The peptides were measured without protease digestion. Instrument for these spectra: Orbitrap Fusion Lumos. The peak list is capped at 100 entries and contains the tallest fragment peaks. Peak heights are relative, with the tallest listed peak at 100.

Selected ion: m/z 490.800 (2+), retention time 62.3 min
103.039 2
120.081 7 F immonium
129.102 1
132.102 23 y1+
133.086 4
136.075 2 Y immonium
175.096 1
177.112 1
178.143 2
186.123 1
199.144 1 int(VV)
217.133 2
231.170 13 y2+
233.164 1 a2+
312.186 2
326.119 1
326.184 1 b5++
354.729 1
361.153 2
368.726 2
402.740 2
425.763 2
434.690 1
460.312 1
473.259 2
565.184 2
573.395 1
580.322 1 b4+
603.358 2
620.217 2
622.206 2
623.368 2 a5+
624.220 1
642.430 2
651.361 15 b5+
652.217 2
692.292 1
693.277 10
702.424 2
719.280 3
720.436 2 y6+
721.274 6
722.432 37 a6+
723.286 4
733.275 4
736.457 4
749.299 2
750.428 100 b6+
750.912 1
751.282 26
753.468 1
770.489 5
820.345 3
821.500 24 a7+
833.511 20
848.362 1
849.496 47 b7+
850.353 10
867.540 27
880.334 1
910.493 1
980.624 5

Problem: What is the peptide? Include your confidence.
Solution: FLRYAVVL
How sure: very high
Alternatives: none found

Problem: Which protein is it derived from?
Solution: Stearoyl-CoA desaturase (SCD, O00767), residues 251 to 258.

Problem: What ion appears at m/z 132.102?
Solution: m/z 132.102 is labelled y1+, which refers to the last residue (L), charge 1+.

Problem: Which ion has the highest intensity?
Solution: Peak m/z 750.428 -> b6+: the first 6 residues (FLRYAV), charge 1+.

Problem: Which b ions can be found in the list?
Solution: b4, b5, b6 and b7.